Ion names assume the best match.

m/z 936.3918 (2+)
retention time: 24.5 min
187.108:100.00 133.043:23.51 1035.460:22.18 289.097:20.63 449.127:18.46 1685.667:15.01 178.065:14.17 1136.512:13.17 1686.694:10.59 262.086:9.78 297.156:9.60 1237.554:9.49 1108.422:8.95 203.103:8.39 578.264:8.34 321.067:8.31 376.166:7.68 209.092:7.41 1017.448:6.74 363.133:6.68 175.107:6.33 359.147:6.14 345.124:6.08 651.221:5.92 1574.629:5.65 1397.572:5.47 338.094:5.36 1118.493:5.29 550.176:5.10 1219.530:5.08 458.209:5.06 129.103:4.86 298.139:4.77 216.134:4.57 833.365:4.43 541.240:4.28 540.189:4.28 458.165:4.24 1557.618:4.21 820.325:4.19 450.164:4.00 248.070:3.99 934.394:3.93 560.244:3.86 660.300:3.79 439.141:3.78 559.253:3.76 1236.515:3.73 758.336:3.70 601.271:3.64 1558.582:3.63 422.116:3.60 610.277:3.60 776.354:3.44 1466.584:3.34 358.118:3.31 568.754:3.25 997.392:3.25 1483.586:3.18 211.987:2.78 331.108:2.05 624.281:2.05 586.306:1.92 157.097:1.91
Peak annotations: 187.108 = y2 +PA; 203.103 = b2 +TT; 363.133 = b3 +C[Carbamidomethyl]; 450.164 = b4 +S; 578.264 = b5 +K; 776.354 = b7 +PT; 1035.460 = b9 +C[Carbamidomethyl]V; 1136.512 = b10 +T; 568.754 = b10 2+; 1237.554 = b11 +T; 1397.572 = b12 +C[Carbamidomethyl]; 1557.618 = b13 +C[Carbamidomethyl]; 1685.667 = b14 +Q; 297.156 = y3-H2O; 298.139 = y3-NH3; 458.165 = y4-NH3; 345.124 = b3-H2O; 560.244 = b5-H2O; 758.336 = b7-H2O; 1017.448 = b9-H2O; 1118.493 = b10-H2O; 1219.530 = b11-H2O; 610.277 = b11-H2O 2+; 175.107 = a2; 216.134 = int SK; 248.070 = int C[Carbamidomethyl]S; 262.086 = int TC[Carbamidomethyl]; 289.097 = int C[Carbamidomethyl]Q; 321.067 = int C[Carbamidomethyl]C[Carbamidomethyl]; 376.166 = int C[Carbamidomethyl]SK; 422.116 = int TC[Carbamidomethyl]C[Carbamidomethyl]; 449.127 = int C[Carbamidomethyl]C[Carbamidomethyl]Q; 458.209 = int PTC[Carbamidomethyl]V; 550.176 = int TC[Carbamidomethyl]C[Carbamidomethyl]Q; 559.253 = int PTC[Carbamidomethyl]VT; 660.300 = int PTC[Carbamidomethyl]VTT; 133.043 = imm(C(cam))
Match: TTC[Carbamidomethyl]SKPTC[Carbamidomethyl]VTTC[Carbamidomethyl]C[Carbamidomethyl]QPA
How sure: confident, 99%
Mods: carbamidomethylation on C3, carbamidomethylation on C8, carbamidomethylation on C12 and carbamidomethylation on C13; Chemical formula: C72H122N22O28S4; Monoisotopic mass: 1870.7682 Da; Precursor mass error: +0.5 ppm; Explained intensity: 75%; Bonds covered: 11 of 15; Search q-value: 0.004; Cleavage: one end was not made by the enzyme; Order not fixed by the main ion series: P6-T7, C8-V9, P15-A16

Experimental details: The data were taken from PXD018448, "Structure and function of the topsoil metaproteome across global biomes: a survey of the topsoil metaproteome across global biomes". One composite topsoil sample per location was analysed. Sample details: organism: soil microbial community; material: topsoil (0-10 cm, composite); extract: SDS boiling extraction, in-gel tryptic digest. Protease: trypsin. Acquisition: HCD on Q Exactive.